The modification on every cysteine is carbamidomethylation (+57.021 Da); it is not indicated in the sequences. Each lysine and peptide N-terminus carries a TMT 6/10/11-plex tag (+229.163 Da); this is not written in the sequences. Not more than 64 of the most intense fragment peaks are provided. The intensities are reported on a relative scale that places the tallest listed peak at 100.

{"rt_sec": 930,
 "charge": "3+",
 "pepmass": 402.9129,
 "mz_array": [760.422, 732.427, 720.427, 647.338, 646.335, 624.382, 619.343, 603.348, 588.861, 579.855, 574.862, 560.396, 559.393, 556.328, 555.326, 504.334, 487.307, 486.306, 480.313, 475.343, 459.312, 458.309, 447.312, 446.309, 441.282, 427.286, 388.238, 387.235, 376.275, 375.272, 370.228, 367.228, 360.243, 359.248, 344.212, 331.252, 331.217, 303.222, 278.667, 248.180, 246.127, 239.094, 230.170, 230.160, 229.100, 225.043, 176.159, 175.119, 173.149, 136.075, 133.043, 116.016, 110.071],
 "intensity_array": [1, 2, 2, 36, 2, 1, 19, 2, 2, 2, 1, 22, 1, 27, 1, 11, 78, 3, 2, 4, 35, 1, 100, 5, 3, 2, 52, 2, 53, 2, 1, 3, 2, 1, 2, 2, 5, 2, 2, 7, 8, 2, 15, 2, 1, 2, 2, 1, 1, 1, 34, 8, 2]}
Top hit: TGVCIAK [almost certain]
Chemical formula: C47[13C]8H97N11[15N]2O14S
Theoretical neutral mass: 1205.7208 Da
Precursor error: -3.2 ppm
Matched intensity: 80%
From protein: Profilin (CTHT_0032700, G0S593)
Taxon: Chaetomium thermophilum
Order taken from the database: none
Fragment matches:
y1	376.275
y2	447.312
y3	560.396
y4	720.427
b1	331.217
b2	388.238
b3	487.307
b4	647.338
b5	760.422
y1-NH3	359.248
b2-H2O	370.228
a1	303.222
a2	360.243
a3	459.312
a4	619.343
a5	732.427
C(cam) immonium	133.043
cleaved tag	230.170

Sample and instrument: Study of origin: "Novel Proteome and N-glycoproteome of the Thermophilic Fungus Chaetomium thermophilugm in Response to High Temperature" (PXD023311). Species sampled: Thermochaetoides thermophila. The proteins were cleaved with trypsin. How were the spectra acquired? On Q Exactive Plus, using HCD.